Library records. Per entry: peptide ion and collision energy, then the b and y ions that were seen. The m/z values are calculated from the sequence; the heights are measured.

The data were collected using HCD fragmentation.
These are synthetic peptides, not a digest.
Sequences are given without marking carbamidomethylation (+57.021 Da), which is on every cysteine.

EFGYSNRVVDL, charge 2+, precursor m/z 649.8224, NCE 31
132.102=0.58 [y1],
247.129=0.79 [y2],
277.118=0.21 [b2],
334.140=0.10 [b3],
346.197=0.06 [y3],
427.693=0.04 [b7++],
585.301=0.05 [y10++],
601.367=0.17 [y5],
715.410=0.23 [y6],
802.442=0.94 [y7],
854.379=0.09 [b7],
953.448=0.11 [b8],
965.505=0.22 [y8],
1022.527=1.00 [y9],
1052.516=0.19 [b9],
1167.543=0.09 [b10]

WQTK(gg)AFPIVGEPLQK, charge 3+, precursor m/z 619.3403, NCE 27
147.113=0.04 [y1],
275.171=0.04 [y2],
315.145=0.11 [b2],
365.188=0.02 [b5++],
385.724=0.05 [y7++],
438.722=0.06 [b6++],
485.308=0.33 [y4],
487.248=0.19 [b7++],
490.792=0.46 [y9++],
543.790=0.05 [b8++],
564.327=0.05 [y10++],
593.324=0.04 [b9++],
614.351=0.05 [y5],
658.331=0.02 [b4],
671.372=0.88 [y6],
729.368=0.10 [b5],
770.441=1.00 [y7],
771.438=0.38 [y13++],
835.467=0.02 [y14++],
876.436=0.33 [b6],
883.525=0.20 [y8],
980.578=0.42 [y9],
1086.573=0.11 [b8],
1127.646=0.02 [y10],
1198.683=0.02 [y11]

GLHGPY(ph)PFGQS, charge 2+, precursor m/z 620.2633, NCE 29
106.050=0.02 [y1],
234.108=0.11 [y2],
291.130=0.08 [y3],
308.172=0.15 [b3],
353.141=0.02 [b6++],
365.193=0.06 [b4],
401.668=0.30 [b7++],
462.246=0.01 [b5],
475.202=0.32 [b8++],
503.713=0.34 [b9++],
535.251=0.20 [y5],
567.742=0.28 [b10++],
705.276=0.67 [b6],
802.328=0.07 [b7],
932.355=0.02 [y8],
949.397=1.00 [b8],
1006.418=0.54 [b9],
1134.477=0.08 [b10]

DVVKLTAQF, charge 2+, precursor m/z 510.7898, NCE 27
166.086=1.00 [y1],
215.103=0.43 [b2],
294.145=0.08 [y2],
314.171=0.07 [b3],
365.182=0.03 [y3],
428.250=0.03 [b8++],
442.266=0.03 [b4],
466.230=0.01 [y4],
555.350=0.08 [b5],
579.314=0.03 [y5],
656.398=0.15 [b6],
707.409=0.15 [y6],
727.435=0.28 [b7],
806.477=0.40 [y7],
855.493=0.30 [b8]

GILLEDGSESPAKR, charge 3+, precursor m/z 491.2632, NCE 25
171.113=0.29 [b2],
175.119=0.02 [y1],
279.672=0.02 [y5++],
284.197=0.24 [b3],
397.281=0.02 [b4],
416.220=0.10 [y8++],
471.304=0.04 [y4],
473.733=0.22 [y9++],
538.254=0.74 [y10++],
558.336=0.05 [y5],
594.796=0.88 [y11++],
651.338=1.00 [y12++],
687.378=0.02 [y6],
831.432=0.03 [y8],
946.459=0.04 [y9],
1075.501=0.03 [y10]

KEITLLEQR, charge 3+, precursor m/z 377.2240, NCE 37
175.119=0.62 [y1],
258.145=0.31 [b2],
273.156=0.01 [y4++],
303.178=1.00 [y2],
371.229=0.28 [b3],
432.220=0.94 [y3],
472.277=0.25 [b4],
545.304=0.62 [y4],
585.361=0.15 [b5],
658.388=0.06 [y5]

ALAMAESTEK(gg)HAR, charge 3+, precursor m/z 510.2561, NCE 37
175.119=0.52 [y1],
185.128=0.82 [b2],
246.156=0.27 [y2],
256.166=0.28 [b3],
383.215=0.44 [y3],
471.741=0.27 [y7++],
536.263=0.20 [y8++],
571.781=0.48 [y9++],
625.353=0.43 [y4],
637.301=0.24 [y10++],
672.820=0.14 [y11++],
754.395=0.26 [y5],
855.443=0.43 [y6],
942.475=1.00 [y7],
1071.518=0.48 [y8],
1142.555=0.54 [y9]

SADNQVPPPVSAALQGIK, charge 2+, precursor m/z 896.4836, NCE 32
159.076=0.02 [b2],
274.103=0.02 [b3],
388.146=0.05 [b4],
492.298=0.01 [y10++],
516.205=0.11 [b5],
540.824=0.07 [y11++],
558.361=0.02 [y5],
589.351=0.11 [y12++],
615.273=0.08 [b6],
629.398=0.02 [y6],
700.435=0.01 [y7],
787.467=0.04 [y8],
983.588=0.06 [y10],
1080.641=0.12 [y11],
1177.694=1.00 [y12],
1276.762=0.05 [y13]

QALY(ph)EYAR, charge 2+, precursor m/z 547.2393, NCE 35
175.119=0.34 [y1],
200.103=0.07 [b2],
246.156=0.20 [y2],
313.187=0.03 [b3],
409.219=0.34 [y3],
447.691=0.23 [y6++],
781.292=1.00 [y5],
894.376=0.49 [y6],
965.413=0.13 [y7]